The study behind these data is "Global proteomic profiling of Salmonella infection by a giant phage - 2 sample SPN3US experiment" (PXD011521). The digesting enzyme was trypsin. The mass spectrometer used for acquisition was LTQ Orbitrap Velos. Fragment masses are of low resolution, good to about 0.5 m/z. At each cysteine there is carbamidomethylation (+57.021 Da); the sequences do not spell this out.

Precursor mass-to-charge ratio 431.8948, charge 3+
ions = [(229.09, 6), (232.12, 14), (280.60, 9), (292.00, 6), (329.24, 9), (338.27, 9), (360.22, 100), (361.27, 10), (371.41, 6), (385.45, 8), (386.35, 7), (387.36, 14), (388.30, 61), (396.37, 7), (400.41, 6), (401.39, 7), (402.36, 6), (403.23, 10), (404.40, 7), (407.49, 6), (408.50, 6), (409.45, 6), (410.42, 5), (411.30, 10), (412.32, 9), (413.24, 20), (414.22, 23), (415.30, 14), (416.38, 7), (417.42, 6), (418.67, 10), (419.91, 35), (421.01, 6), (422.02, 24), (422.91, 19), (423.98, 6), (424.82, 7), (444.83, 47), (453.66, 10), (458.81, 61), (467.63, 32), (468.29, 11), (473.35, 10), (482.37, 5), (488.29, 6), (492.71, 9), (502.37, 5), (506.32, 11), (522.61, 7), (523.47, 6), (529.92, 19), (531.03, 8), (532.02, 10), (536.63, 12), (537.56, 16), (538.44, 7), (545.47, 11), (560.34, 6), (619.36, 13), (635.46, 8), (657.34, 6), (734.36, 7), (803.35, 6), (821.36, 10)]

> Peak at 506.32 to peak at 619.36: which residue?
Measured gap 113.04 versus residue mass 113.08: a match to leucine or isoleucine (L/I).

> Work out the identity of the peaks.
- y2, 232.12
- y5^2, 280.60
- y6^2, 338.27
- y3, 360.22
- y3 iso1, 361.27
- b7^2, 411.30
- b8-H2O^2, 458.81
- b8^2, 467.63
- y4, 473.35
- b4-H2O, 488.29
- b4, 506.32
- b9^2, 532.02
- b5, 619.36
- y6-H2O, 657.34
- b6, 734.36
- b7, 821.36

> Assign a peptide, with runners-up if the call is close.
YQTLLDSIQGR
Conf.: confident

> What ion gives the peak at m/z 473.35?
Peak m/z 473.35 -> y4: the last 4 residues (IQGR), charge 1+.